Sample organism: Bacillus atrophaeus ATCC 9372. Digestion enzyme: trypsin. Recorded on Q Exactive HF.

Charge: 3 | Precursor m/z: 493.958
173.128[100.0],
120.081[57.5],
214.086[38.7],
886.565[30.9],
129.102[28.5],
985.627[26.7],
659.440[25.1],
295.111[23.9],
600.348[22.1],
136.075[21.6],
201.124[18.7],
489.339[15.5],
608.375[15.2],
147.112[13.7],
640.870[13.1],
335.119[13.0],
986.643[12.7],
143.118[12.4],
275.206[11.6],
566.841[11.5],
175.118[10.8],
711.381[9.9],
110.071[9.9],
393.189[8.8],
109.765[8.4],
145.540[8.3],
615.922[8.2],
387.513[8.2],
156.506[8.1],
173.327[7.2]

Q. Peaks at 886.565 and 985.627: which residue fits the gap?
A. The residue mass of valine (V) is 99.068, which matches the gap of 99.062.

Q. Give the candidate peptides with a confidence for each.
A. {"SLFM[Oxidation]VGGIGLTLKK": "firm, 99%"}

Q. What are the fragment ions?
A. 147.112 is y1, 275.206 is y2, 489.339 is y4, 659.440 is y6, 886.565 is y9, 985.627 is y10, 566.841 is y11(2+), 201.124 is b2, 129.102 is y1-18, 173.128 is a2, 295.111 is FM[Oxidation] internal, 120.081 is F immonium

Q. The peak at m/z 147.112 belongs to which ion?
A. It is y1 at m/z 147.112: the last residue (K), charge 1+.

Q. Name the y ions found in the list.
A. y1, y2, y4, y6, y9, y10 and y11.

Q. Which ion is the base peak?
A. m/z 173.128, ion a2, the first 2 residues (SL), charge 1+, minus CO.